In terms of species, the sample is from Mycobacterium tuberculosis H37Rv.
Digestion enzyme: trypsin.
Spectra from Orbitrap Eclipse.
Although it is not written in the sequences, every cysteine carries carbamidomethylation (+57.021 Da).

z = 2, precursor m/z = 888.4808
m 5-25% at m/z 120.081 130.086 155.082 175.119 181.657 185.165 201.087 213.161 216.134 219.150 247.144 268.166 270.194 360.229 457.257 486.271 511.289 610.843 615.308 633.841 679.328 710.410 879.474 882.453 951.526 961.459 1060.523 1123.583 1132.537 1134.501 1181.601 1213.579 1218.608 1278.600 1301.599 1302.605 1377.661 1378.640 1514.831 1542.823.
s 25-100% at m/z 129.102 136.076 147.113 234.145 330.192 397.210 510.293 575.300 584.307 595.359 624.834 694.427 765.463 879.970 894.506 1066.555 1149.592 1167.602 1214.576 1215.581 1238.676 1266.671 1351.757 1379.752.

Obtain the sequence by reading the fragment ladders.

A precursor at m/z 888.4808 with charge 2+ means a neutral mass of 1774.947 Da.

y series, C-terminal residue first, counted from water plus a proton (19.018):
y1 147.113: +128.095 = K
y2 234.145: +87.032 = S
y3 397.210: +163.065 = Y
y4 510.293: +113.083 = L/I
y6 710.410: +200.117 = a gap that fits L/I + S, or T + V (order open)
y8 882.453: +172.043 = a gap that fits D + G (order open)
y? 1181.601: +299.148 = a gap that fits L/I + W (order open)
Last y ion to MH+: 594.35 = an unresolved gap

b series read N-terminus first; origin at a proton (1.007):
b2 270.194: +269.187 = a gap that fits L/I + R (order open)
b? 595.359: +325.165 = an unresolved gap
b? 694.427: +99.068 = V
b? 765.463: +71.036 = A
b? 894.506: +129.043 = E
b? 951.526: +57.020 = G
b? 1066.555: +115.029 = D
b? 1167.602: +101.047 = T
b? 1266.671: +99.069 = V
b? 1379.752: +113.081 = L/I
b? 1542.823: +163.071 = Y
From the final b ion to the full peptide (MH+, water subtracted): 215.12 = a gap that fits K + S (order open)

What the steps support is [gap 269.187][gap 325.165]VAEGDTVLYSK; they leave the rest open. L = Leu or Ile.

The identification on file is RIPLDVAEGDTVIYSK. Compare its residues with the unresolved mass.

269.187: RI, 269.185 by calculation
325.165: PLD, 325.164 by calculation
Whole peptide: calculated 1774.947 Da, measured 1774.947.

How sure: 99%
Fragment annotation: {"129.102": "y1-H2O", "130.086": "y1-NH3", "136.076": "imm(Y)", "147.113": "y1", "185.165": "int(VI-CO)", "201.087": "int(AE)", "213.161": "int(VI)", "216.134": "y2-H2O", "234.145": "y2", "270.194": "b2", "397.210": "y3", "510.293": "y4", "575.300": "b11-H2O²⁺", "584.307": "b11²⁺", "595.359": "b5", "624.834": "b12-H2O²⁺", "633.841": "b12²⁺", "694.427": "b6", "710.410": "y6", "765.463": "b7", "879.474": "prec-H2O²⁺", "879.970": "prec-NH3²⁺", "882.453": "y8", "894.506": "b8", "951.526": "b9", "1066.555": "b10", "1149.592": "b11-H2O", "1167.602": "b11", "1181.601": "y11", "1238.676": "a12", "1266.671": "b12", "1351.757": "a13", "1379.752": "b13", "1514.831": "a14", "1542.823": "b14"}